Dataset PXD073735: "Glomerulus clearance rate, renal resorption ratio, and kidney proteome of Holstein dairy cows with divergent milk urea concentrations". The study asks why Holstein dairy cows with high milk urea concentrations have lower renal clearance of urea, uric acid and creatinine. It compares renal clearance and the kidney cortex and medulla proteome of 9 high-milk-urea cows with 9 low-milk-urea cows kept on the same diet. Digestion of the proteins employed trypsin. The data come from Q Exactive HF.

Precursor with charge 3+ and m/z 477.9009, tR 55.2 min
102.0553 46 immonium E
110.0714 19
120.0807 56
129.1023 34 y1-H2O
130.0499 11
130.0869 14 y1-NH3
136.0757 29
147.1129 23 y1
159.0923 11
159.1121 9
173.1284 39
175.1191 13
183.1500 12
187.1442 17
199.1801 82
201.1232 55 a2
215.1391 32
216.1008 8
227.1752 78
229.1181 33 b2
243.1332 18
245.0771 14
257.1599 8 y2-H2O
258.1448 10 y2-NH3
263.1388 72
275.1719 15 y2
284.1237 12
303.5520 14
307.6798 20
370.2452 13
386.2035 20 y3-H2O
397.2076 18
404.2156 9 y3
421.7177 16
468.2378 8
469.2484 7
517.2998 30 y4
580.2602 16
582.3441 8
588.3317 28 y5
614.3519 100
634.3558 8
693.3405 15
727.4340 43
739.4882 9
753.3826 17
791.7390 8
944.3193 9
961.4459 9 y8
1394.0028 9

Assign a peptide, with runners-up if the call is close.
1. DLLEEDEALEQK [very high]

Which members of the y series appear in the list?
y1, y2, y3, y4, y5 and y8.

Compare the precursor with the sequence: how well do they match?
m/z (calc) = 477.8998; error = +2.2 ppm.

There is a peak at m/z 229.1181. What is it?
m/z 229.1181 is b2: the first 2 residues (DL), charge 1+.